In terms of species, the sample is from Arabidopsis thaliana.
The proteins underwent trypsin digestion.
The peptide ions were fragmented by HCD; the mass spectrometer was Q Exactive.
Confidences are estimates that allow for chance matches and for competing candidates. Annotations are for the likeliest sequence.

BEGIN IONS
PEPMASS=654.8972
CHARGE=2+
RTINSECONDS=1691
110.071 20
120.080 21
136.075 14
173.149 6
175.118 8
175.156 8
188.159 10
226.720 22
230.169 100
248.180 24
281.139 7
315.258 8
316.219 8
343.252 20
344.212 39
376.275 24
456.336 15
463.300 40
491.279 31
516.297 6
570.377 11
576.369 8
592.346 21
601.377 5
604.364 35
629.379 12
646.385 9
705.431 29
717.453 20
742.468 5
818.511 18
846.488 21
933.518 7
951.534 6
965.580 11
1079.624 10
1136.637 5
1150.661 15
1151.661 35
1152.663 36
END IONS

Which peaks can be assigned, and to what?
y1 (376.28) | y2 (463.30) | y3 (592.35) | y4 (705.43) | y5 (818.51) | y6 (965.58) | b1 (344.21) | b2 (491.28) | b3 (604.36) | b4 (717.45) | b5 (846.49) | b6 (933.52) | a1 (316.22) | a3 (576.37) | p-NH3^2+ (646.39) | immonium F (120.08) | cleaved tag (230.17)

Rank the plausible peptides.
[TMT6plex]-NFLLESK[TMT6plex]
How sure: almost certain, 99%

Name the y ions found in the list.
y1, y2, y3, y4, y5 and y6.

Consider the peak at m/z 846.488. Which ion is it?
mz=846.488; ion=b5; description=the first 5 residues (NFLLE), charge 1+

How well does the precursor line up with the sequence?
Calculation gives m/z 654.9000, hence an error of -4.3 ppm.

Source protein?
Aminopeptidase M1 (APM1, Q8VZH2), residues 503 to 509; the same sequence is also encoded elsewhere (other genes: 1).